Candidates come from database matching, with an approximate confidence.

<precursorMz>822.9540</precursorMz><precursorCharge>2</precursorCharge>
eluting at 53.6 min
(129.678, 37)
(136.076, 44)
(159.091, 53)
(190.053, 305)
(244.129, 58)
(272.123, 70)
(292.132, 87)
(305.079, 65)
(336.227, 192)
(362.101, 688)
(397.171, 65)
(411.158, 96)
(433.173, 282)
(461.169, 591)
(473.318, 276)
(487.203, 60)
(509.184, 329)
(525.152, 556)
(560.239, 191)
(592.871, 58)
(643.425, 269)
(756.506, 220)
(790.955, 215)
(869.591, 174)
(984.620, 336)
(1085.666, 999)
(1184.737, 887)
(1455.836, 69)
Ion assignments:
y4	473.318
y6	643.425
y7	756.506
y8	869.591
y9	984.620
y10	1085.666
y11	1184.737
y11++	592.871
b1	190.053
b2	305.079
b3	362.101
b4	461.169
b5	560.239
b4-CH4SO	397.171
a4	433.173
p-CH4SO++	790.955
internal-DGV	272.123
Hits:
#1 [Acetyl]-M[Oxidation]DGVVTDLIAVGLKR, probability 99%
Chemical formula: C71H125N19O23S | Explained intensity: 78% | Precursor neutral mass: 1643.893 Da | Stretches of unproven order: A10-V11, G12-R15

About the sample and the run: The proteins were cleaved with trypsin. Run on Orbitrap Fusion Lumos, fragmented with HCD.